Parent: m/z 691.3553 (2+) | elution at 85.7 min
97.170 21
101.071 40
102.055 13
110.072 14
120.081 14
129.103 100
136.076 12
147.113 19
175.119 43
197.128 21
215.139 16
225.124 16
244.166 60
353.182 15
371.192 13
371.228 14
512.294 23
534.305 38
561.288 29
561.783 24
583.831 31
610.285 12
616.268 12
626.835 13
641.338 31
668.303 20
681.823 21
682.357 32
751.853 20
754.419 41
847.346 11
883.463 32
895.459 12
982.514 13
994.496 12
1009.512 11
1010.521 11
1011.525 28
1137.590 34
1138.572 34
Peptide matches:
1. ELQQELETHVR, probability 99%
Modified residues: none
Formula: C58H96N18O21
Bond coverage: 7 of 10
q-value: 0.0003
Measured neutral mass: 1380.696 Da
Peaks accounted for:
97.170 21 n/a
101.071 40 Imm-Q
102.055 13 a1
110.072 14 Imm-H
120.081 14 n/a
129.103 100 n/a
136.076 12 n/a
147.113 19 n/a
175.119 43 y1
197.128 21 n/a
215.139 16 a2
225.124 16 b2-H2O
244.166 60 n/a
353.182 15 b3-H2O
371.192 13 b3
371.228 14 n/a
512.294 23 y4
534.305 38 n/a
561.288 29 y9-H2O^2
561.783 24 y9-NH3^2
583.831 31 n/a
610.285 12 b5-H2O
616.268 12 n/a
626.835 13 y10^2
641.338 31 y5
668.303 20 n/a
681.823 21 n/a
682.357 32 parent-H2O^2
751.853 20 n/a
754.419 41 y6
847.346 11 n/a
883.463 32 y7
895.459 12 n/a
982.514 13 n/a
994.496 12 y8-NH3
1009.512 11 n/a
1010.521 11 n/a
1011.525 28 y8
1137.590 34 n/a
1138.572 34 n/a

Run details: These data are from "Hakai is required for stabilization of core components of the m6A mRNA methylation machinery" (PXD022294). Sampled organism(s): Drosophila melanogaster. Sample details: strain: S2R+; material: cells; genotype: control knockdown (lacZ dsRNA). Proteins were proteolysed with trypsin. Tandem mass spectra were obtained on Q Exactive Plus by means of HCD fragmentation.